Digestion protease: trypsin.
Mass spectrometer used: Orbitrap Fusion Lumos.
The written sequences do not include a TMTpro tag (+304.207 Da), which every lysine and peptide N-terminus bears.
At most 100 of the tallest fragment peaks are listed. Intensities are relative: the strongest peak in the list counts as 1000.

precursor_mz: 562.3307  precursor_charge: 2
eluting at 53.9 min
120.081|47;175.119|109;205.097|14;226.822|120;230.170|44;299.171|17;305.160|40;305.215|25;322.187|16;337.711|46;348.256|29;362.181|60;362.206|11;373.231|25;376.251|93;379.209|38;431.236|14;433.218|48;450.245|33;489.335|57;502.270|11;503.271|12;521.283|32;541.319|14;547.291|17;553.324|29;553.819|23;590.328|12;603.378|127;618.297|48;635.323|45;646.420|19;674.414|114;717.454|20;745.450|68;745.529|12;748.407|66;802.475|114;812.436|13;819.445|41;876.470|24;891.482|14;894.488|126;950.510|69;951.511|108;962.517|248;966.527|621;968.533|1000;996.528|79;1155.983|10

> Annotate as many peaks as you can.
603.378 b3, 674.414 b4, 802.475 b6, 175.119 y1, 376.251 b1, 745.450 b5, 748.407 y7, 362.181 y3-17, 489.335 b2, 618.297 y6-17, 433.218 y4-17, 120.081 immonium F, 635.323 y6, 305.160 y2-17, 379.209 y3, 450.245 y4, 521.283 y5, 553.324 parent-18^2, 348.256 a1, 305.215 tag ion, 553.819 parent-17^2, 717.454 a5, 646.420 a4, 299.171 LNA internal, 322.187 y2

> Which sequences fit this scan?
ALNAAGFR
How sure: almost certain, 99%

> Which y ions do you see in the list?
y1, y2, y3, y4, y5, y6 and y7.

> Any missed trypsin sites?
No.

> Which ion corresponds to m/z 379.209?
m/z 379.209 corresponds to y3, i.e. the last 3 residues (GFR), charge 1+.